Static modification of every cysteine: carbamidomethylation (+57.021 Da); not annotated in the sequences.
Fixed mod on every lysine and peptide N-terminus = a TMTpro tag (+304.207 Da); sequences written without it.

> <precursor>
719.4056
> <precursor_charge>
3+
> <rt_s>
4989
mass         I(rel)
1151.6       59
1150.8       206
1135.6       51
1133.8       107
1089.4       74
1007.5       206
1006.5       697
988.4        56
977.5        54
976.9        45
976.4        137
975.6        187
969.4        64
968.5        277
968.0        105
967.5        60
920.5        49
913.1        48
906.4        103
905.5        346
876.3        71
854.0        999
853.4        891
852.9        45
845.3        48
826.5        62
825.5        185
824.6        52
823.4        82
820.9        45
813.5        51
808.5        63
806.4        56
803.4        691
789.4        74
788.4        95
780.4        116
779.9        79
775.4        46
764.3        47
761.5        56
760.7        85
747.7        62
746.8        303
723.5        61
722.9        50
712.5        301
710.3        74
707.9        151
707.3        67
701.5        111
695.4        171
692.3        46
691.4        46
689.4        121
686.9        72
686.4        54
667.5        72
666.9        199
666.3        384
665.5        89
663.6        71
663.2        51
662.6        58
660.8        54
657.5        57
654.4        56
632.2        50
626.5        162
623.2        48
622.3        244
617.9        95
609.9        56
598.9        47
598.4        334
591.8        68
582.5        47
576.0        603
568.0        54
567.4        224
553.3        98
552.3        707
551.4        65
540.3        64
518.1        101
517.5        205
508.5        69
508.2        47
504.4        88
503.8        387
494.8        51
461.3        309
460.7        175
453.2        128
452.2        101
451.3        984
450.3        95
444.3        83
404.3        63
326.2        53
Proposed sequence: STEPSVTPDLLNFK 0.99
Modifications: only the fixed ones
Formula: C85[13C]14H160N18[15N]4O30
Calculated mass: 2155.2022 Da
Precursor error: -3.3 ppm
Explained intensity: 50%
Bond coverage: 9 of 13
Residues the ladder does not order: S1-E3, P4-S5, D9-L10
What each peak is:
m/z 451.3: y1
m/z 598.4: y2
m/z 712.5: y3
m/z 825.5: y4
m/z 1150.8: y7
m/z 576.0: y7++
m/z 626.5: y8++
m/z 622.3: b3
m/z 806.4: b5
m/z 905.5: b6
m/z 1006.5: b7
m/z 503.8: b7++
m/z 552.3: b8++
m/z 666.3: b10++
m/z 722.9: b11++
m/z 779.9: b12++
m/z 853.4: b13++
m/z 695.4: y3-NH3
m/z 808.5: y4-NH3
m/z 823.4: y12-H2O++
m/z 701.5: b4-H2O
m/z 788.4: b5-H2O
m/z 452.2: y1 isotope
m/z 623.2: b3 isotope
m/z 826.5: y4 isotope
m/z 906.4: b6 isotope
m/z 1007.5: b7 isotope
m/z 1151.6: y7 isotope

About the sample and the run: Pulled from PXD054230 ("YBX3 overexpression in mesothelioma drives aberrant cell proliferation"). Sample source (organism): Homo sapiens. The sample: material: cultured cells; mixed conditions: mesothelioma patient-derived cell lines 7T, 8T, 13T and healthy primary control cells. Enzyme used for proteolysis: trypsin. The mass spectrometer used was Orbitrap Fusion Lumos, with CID as the fragmentation method. Fragments were measured at unit resolution, so match them within 0.5 m/z.